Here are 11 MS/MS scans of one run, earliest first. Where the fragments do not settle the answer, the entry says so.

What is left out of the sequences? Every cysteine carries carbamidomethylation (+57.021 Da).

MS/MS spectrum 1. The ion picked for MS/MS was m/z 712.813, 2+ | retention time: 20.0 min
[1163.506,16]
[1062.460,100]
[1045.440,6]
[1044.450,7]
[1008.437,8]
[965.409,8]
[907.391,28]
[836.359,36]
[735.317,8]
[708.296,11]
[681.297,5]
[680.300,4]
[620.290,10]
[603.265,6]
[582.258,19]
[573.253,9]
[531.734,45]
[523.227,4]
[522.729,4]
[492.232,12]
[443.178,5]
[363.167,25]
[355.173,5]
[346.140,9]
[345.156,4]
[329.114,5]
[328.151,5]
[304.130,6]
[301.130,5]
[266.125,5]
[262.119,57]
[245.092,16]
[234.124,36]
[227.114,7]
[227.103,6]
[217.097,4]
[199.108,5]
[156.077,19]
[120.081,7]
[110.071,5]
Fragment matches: 156.077 -> y1 +H, 227.114 -> y2 +A, 355.173 -> y3 +Q, 492.232 -> y4 +H, 620.290 -> y5 +Q, 735.317 -> y6 +D, 836.359 -> y7 +T, 965.409 -> y8 +E, 1062.460 -> y9 +P, 531.734 -> y9 2+, 1163.506 -> y10 +T, 582.258 -> y10 2+, 262.119 -> b2 +NF, 363.167 -> b3 +T, 603.265 -> y5-NH3, 1044.450 -> y9-H2O, 1045.440 -> y9-NH3, 522.729 -> y9-H2O 2+, 573.253 -> y10-H2O 2+, 245.092 -> b2-NH3, 345.156 -> b3-H2O, 346.140 -> b3-NH3, 234.124 -> a2, 199.108 -> TP internal, 227.103 -> PE internal, 266.125 -> QH internal, 328.151 -> TPE internal, 443.178 -> PETD internal, 708.296 -> PETDQH internal, 110.071 -> imm H, 120.081 -> imm F, 523.227 -> y9-H2O 2+ M+1
Top hit: NFTPETDQHQAH, high

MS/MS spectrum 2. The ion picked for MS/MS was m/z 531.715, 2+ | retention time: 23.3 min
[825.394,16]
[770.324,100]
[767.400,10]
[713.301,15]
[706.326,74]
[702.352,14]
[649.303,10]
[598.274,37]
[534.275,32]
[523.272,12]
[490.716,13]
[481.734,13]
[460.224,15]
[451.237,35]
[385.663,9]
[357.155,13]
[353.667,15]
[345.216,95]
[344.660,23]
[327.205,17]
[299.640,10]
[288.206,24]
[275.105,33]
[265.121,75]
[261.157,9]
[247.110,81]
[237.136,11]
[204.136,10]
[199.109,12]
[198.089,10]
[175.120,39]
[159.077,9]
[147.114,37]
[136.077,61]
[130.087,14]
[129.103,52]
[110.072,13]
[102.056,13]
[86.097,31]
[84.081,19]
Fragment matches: 175.120 -> y1 +R, 288.206 -> y2 +L, 451.237 -> y3 +M(diox), 598.274 -> y4 +M(ox), 299.640 -> y4 2+, 713.301 -> y5 +D, 357.155 -> y5 2+, 770.324 -> y6 +G, 385.663 -> y6 2+, 534.275 -> y4-CH4SO, 649.303 -> y5-CH4SO, 706.326 -> y6-CH4SO, 353.667 -> y6-CH4SO 2+, 275.105 -> b2-H2O, 102.056 -> a1, 265.121 -> a2, 86.097 -> imm L/I, 136.077 -> imm Y
Top hit: EYGDM(ox)M(diox)LR, fairly high

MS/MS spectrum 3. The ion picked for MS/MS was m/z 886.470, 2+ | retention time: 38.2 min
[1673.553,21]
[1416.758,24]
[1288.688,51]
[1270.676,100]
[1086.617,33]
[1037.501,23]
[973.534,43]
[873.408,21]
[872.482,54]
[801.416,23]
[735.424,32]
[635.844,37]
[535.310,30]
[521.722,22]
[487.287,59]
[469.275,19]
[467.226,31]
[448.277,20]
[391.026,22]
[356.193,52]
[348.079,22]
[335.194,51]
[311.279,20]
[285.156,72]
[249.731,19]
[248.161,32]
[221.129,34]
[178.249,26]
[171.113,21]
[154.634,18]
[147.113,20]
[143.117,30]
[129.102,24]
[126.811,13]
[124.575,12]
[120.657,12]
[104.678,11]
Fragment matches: 147.113 -> y1 +K, 248.161 -> y2 +T, 335.194 -> y3 +S, 448.277 -> y4 +I, 535.310 -> y5 +S, 735.424 -> y7 +SL, 872.482 -> y8 +H, 973.534 -> y9 +T, 1086.617 -> y10 +L, 1288.688 -> y11 +W(ox), 1416.758 -> y12 +Q, 801.416 -> y14 2+ +NA, 171.113 -> b2 +GL, 285.156 -> b3 +N, 356.193 -> b4 +A, 129.102 -> y1-H2O, 1270.676 -> y11-H2O, 635.844 -> y11-H2O 2+, 467.226 -> b5-NH3, 143.117 -> a2
Top hit: GLNAQW(ox)LTHSLSISTK, fairly high

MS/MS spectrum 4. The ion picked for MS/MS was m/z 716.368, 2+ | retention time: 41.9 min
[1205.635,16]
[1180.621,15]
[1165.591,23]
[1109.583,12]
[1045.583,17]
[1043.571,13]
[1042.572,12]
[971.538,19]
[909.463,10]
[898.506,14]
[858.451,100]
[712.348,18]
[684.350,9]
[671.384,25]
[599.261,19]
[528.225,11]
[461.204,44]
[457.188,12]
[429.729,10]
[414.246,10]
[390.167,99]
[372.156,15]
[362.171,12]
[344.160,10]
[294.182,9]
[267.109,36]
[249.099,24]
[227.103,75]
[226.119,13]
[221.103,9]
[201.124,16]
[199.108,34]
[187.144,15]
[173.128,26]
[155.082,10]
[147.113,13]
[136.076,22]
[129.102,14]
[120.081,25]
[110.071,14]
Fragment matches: 147.113 -> y1 +K, 858.451 -> y8, 429.729 -> y8 2+, 971.538 -> y9 +L, 1042.572 -> y10 +A, 1205.635 -> y11 +Y, 227.103 -> b2 +(+26)-EA, 390.167 -> b3 +Y, 461.204 -> b4 +A, 129.102 -> y1-H2O, 372.156 -> b3-H2O, 199.108 -> a2, 362.171 -> a3, 226.119 -> PQ internal, 457.188 -> PQCA internal, 528.225 -> PQCAA internal, 599.261 -> PQCAAA internal, 136.076 -> imm Y, 1043.571 -> y10 M+1
Top hit: (+26)-EAYALPQCAAALK, low

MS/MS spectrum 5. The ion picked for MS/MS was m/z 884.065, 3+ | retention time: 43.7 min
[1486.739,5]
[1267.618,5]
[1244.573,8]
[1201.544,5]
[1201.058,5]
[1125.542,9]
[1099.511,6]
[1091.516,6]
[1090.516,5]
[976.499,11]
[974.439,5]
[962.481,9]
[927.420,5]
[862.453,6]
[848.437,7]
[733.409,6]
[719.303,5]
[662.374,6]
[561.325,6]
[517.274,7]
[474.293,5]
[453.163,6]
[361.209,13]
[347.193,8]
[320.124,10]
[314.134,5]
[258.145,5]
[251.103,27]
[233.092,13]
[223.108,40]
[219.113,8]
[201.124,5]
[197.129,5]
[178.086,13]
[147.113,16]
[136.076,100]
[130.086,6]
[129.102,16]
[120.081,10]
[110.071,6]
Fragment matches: 147.113 -> y1 +K, 347.193 -> y3 +AE, 561.325 -> y5 +TI, 662.374 -> y6 +T, 733.409 -> y7 +A, 848.437 -> y8 +D, 962.481 -> y9 +N, 1125.542 -> y10 +Y, 1267.618 -> y12 +AA, 251.103 -> b2 +YS, 129.102 -> y1-H2O, 130.086 -> y1-NH3, 258.145 -> y2-H2O, 233.092 -> b2-H2O, 223.108 -> a2, 219.113 -> AF internal, 314.134 -> PSE internal, 110.071 -> imm H, 120.081 -> imm F, 136.076 -> imm Y
Top hit: YSNDPSEYHAFAAAYNDATTIAEK via the M+1 peak, fairly high

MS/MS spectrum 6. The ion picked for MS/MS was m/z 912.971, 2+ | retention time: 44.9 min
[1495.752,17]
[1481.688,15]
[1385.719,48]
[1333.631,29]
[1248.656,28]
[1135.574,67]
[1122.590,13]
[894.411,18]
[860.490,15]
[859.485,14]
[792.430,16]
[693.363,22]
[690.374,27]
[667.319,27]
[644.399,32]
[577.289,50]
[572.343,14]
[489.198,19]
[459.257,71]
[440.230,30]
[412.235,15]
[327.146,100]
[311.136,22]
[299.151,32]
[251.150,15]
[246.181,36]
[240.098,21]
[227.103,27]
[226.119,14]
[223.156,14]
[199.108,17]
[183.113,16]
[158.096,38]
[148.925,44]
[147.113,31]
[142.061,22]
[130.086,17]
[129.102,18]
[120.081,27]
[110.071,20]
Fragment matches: 147.113 -> y1 +K, 246.181 -> y2 +V, 792.430 -> y7, 1135.574 -> y10 +TQN, 1248.656 -> y11 +I, 1385.719 -> y12 +H, 693.363 -> y12 2+, 327.146 -> b2 +(+26)-NW, 440.230 -> b3 +I, 577.289 -> b4 +H, 690.374 -> b5 +I, 1333.631 -> b11, 667.319 -> b11 2+, 129.102 -> y1-H2O, 130.086 -> y1-NH3, 299.151 -> a2, 412.235 -> a3, 223.156 -> IH-CO internal, 251.150 -> IH internal, 110.071 -> imm H, 120.081 -> imm F
Top hit: (+26)-NWIHITQNGNEFVVK, fairly high

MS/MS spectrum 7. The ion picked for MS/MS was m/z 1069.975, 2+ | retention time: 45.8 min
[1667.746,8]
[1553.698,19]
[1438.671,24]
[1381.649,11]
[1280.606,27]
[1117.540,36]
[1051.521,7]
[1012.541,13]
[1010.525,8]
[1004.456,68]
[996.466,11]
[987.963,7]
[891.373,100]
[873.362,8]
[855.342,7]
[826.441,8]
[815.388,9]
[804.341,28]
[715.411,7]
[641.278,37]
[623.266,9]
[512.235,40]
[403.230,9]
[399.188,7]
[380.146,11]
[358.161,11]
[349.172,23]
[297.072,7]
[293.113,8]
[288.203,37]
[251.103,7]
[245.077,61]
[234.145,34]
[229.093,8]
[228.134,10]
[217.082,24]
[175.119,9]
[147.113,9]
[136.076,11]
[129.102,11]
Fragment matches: 147.113 -> y1 +K, 234.145 -> y2 +S, 349.172 -> y3 +D, 512.235 -> y4 +Y, 641.278 -> y5 +E, 804.341 -> y6 +Y, 891.373 -> y7 +S, 1004.456 -> y8 +I, 1117.540 -> y9 +I, 1280.606 -> y10 +Y, 1381.649 -> y11 +T, 1438.671 -> y12 +G, 1553.698 -> y13 +N(deam), 1667.746 -> y14 +N, 245.077 -> b2 +DE, 358.161 -> b3 +L, 129.102 -> y1-H2O, 623.266 -> y5-H2O, 873.362 -> y7-H2O, 217.082 -> a2, 228.134 -> LN internal, 229.093 -> NN internal, 251.103 -> SY internal, 293.113 -> YE internal, 380.146 -> SYE internal, 136.076 -> imm Y
Top hit: DELNNN(deam)GTYIISYEYDSK, high

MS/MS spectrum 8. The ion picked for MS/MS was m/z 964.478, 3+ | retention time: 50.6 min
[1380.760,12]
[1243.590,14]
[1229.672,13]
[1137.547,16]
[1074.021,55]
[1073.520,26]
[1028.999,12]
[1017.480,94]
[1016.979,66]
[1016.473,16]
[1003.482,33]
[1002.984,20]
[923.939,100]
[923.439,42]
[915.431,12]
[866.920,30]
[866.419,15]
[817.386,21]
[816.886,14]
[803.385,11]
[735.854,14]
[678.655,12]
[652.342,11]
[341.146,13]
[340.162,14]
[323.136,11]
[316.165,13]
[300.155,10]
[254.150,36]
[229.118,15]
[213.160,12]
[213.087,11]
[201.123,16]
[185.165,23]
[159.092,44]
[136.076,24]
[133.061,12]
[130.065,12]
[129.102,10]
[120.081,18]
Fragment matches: 129.102 -> y1-H2O, 120.081 -> imm F
Top hit: VAFASVM(ox)LPFALNVQDGVHTNADGLCK via the M+1 peak, very low; else VAFASVM(ox)LPFALN(deam)VQDGVHTNADGLCK, very low; else VAFASVM(ox)LPFALNVQDGVHTN(deam)ADGLCK, very low

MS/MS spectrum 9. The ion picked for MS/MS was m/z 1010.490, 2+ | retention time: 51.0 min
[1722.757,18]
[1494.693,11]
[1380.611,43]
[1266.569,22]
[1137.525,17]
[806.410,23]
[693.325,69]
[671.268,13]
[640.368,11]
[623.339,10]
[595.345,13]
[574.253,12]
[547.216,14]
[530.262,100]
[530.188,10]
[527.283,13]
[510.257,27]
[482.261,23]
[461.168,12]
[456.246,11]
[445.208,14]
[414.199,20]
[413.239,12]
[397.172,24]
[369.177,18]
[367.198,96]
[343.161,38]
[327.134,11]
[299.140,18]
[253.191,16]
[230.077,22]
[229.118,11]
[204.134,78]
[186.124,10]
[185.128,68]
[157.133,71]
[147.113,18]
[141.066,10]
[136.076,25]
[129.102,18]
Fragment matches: 147.113 -> y1 +K, 204.134 -> y2 +G, 367.198 -> y3 +Y, 530.262 -> y4 +Y, 693.325 -> y5 +Y, 806.410 -> y6 +L, 1137.525 -> y9 +N(-nh3)SF, 1266.569 -> y10 +E, 1380.611 -> y11 +N, 1722.757 -> y14 +DNL, 185.128 -> b2 +AL, 413.239 -> b4 +ID, 527.283 -> b5 +N, 640.368 -> b6 +L, 129.102 -> y1-H2O, 186.124 -> y2-H2O, 510.257 -> b5-NH3, 623.339 -> b6-NH3, 157.133 -> a2, 229.118 -> ID internal, 230.077 -> DN internal, 299.140 -> YY-CO internal, 327.134 -> YY internal, 343.161 -> IDN internal, 445.208 -> N(-nh3)SFL internal, 456.246 -> LIDN internal, 461.168 -> EN(-nh3)SF internal, 547.216 -> YYYG internal, 136.076 -> imm Y
Top hit: ALIDNLNEN(-nh3)SFLYYYGK, medium

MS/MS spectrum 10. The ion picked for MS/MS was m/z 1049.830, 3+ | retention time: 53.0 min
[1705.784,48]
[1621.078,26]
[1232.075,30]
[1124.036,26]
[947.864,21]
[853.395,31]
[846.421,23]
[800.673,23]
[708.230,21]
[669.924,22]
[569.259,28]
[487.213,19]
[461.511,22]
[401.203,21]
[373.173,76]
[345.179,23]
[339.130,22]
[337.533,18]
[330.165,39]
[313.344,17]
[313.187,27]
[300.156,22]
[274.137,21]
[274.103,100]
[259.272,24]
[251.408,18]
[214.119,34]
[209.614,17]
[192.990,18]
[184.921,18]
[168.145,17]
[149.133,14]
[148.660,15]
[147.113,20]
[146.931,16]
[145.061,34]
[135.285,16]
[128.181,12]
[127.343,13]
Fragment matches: 147.113 -> y1 +K, 846.421 -> y7, 1705.784 -> y14, 853.395 -> y14 2+, 1124.036 -> y19 2+, 1232.075 -> y21 2+ +TD, 145.061 -> b2 +SG, 274.103 -> b3 +E, 373.173 -> b4 +V, 569.259 -> b6-NH3, 345.179 -> a4, 214.119 -> VN internal, 300.156 -> DLA internal, 313.187 -> VVN internal, 330.165 -> TDL internal, 401.203 -> TDLA internal, 487.213 -> FMAH internal
Top hit: SGEVVNVTDLAIDEPFMAHFEN(deam)EINEVK, low; else SGEVVNVTDLAIDEPFMAHFENEIN(deam)EVK, low

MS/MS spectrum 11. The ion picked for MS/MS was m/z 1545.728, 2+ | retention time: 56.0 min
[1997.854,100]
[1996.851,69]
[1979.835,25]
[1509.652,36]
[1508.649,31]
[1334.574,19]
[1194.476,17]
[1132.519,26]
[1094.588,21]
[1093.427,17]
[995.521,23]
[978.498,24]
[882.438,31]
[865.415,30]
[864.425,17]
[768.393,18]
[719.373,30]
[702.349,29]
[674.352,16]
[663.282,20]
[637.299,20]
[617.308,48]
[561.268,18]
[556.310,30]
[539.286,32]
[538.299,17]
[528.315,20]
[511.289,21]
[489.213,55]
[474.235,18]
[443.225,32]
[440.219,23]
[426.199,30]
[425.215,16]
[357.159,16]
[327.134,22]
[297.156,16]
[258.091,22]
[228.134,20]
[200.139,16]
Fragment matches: 489.213 -> y4, 617.308 -> y5 +K, 1132.519 -> y10, 1334.574 -> y12 +SD, 1996.851 -> y18, 228.134 -> b2 +NL, 443.225 -> b5 +SAG, 556.310 -> b6 +I, 719.373 -> b7 +Y, 882.438 -> b8 +Y, 995.521 -> b9 +L, 1094.588 -> b10 +V, 1979.835 -> y18-NH3, 297.156 -> b3-H2O, 425.215 -> b5-H2O, 426.199 -> b5-NH3, 538.299 -> b6-H2O, 539.286 -> b6-NH3, 702.349 -> b7-NH3, 864.425 -> b8-H2O, 865.415 -> b8-NH3, 978.498 -> b9-NH3, 200.139 -> a2, 528.315 -> a6, 258.091 -> PC internal, 327.134 -> YY internal, 357.159 -> PCV internal, 440.219 -> IYY internal, 663.282 -> PMYAAE internal, 1997.854 -> y18 M+1
Top hit: NLSAGIYYLVPMYAAESDGGNTWKPCVN, fairly high

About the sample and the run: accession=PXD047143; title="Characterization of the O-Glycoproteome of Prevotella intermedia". organism=Prevotella intermedia ATCC 25611 = DSM 20706. Experimental condition: strain: ATCC 25611. Enzyme used for proteolysis: trypsin. Spectra from Orbitrap Fusion Lumos.